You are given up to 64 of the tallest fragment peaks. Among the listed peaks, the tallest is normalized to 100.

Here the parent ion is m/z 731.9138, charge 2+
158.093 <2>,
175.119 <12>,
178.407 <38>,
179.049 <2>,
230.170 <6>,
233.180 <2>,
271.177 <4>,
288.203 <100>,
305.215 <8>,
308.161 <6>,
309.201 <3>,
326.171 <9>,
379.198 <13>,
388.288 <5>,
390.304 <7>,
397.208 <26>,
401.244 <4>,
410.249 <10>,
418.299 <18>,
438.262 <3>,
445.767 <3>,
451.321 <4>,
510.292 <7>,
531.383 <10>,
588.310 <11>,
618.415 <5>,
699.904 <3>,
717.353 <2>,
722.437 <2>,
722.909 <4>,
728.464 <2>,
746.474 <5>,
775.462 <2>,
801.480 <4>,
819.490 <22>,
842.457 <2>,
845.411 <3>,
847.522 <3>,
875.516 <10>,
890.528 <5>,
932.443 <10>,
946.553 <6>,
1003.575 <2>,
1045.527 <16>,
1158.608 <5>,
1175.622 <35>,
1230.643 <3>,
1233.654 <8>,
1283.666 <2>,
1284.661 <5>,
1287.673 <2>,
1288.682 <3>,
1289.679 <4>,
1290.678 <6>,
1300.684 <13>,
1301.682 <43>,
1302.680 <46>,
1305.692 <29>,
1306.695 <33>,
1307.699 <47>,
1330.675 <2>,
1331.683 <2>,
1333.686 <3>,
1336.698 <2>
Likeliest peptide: [+304.2071]-LLSQEAGGDLR
Est. probability: 99%
Calculated monoisotopic mass: 1461.8112 Da; Bond coverage: 9 of 10; Species: Homo sapiens; Cleavage: one end was not made by the enzyme; Order not fixed by the main ion series: G8-D9
Annotation: y(1)-NH3 (158.093), y(1) (175.119), y(2)-NH3 (271.177), y(2) (288.203), tag ion (305.215), a(1) (390.304), b(1) (418.299), b(2) (531.383), y(6) (588.310), b(3) (618.415), y(7) (717.353), parent-H2O²⁺ (722.909), b(4)-H2O (728.464), b(4) (746.474), y(8) (845.411), a(5) (847.522), b(5) (875.516), y(9) (932.443), b(6) (946.553), b(7) (1003.575), y(10) (1045.527), b(9) (1175.622)

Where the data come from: The sample analysed here came from Homo sapiens. Sample conditions: strain: HCT116; material: cell lysate; extract: soluble fraction after 48-58 °C heat gradient; multiplexed treatments: water control, O-acetyl-ADP-ribose, ADP-ribose, nicotinamide, NAD, AMP (1 mM each). Digestion enzyme: trypsin. The instrument in this experiment was Orbitrap Fusion Lumos; ions were fragmented by HCD.